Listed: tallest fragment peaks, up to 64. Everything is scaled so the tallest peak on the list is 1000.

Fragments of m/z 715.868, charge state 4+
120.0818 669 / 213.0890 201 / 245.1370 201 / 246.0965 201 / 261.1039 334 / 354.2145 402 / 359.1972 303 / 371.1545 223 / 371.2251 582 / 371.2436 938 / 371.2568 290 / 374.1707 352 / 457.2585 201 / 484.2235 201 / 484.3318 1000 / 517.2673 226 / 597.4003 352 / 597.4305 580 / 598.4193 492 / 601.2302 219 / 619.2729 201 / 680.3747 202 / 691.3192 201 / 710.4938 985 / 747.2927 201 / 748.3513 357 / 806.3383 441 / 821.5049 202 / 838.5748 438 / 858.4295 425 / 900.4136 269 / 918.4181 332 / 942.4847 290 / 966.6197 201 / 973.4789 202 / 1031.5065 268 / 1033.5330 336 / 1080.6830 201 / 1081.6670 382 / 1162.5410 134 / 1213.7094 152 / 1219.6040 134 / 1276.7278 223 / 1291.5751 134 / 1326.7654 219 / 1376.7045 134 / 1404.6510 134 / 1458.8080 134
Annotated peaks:
| m/z | ion |
|---|---|
| 371.24 | y3 +PVR |
| 484.33 | y4 +L |
| 597.40 | y5 +L |
| 710.49 | y6 +L |
| 966.62 | y8 +QQ |
| 918.42 | b9 |
| 1031.51 | b10 +L |
| 1162.54 | b11 +M |
| 1291.58 | b12 +E |
| 1404.65 | b13 +I |
| 354.21 | y3-NH3 |
| 900.41 | b9-H2O |
| 371.15 | int. PDTG |
| 120.08 | imm. F |
Top hit: ATFDPDTGLLMEIMNMNQQLLLPVR
Certainty: probable, 90%
Modified residues: none
Molecular formula: C125H206N32O38S3
Monoisotopic mass: 2859.4333 Da
Intensity explained: 39%
Source protein: Lysosomal alpha-mannosidase (MAN2B1, O00754)
Position in protein: 614-638
Taxon: Homo sapiens
Neutral mass: 2859.443 Da
Residues the ladder does not order: A1-L9, M14-N17, P23-R25

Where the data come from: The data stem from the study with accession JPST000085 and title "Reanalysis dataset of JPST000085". The sample analysed here came from Homo sapiens. The peptides result from digestion with trypsin. Instrument for these spectra: TripleTOF 5600.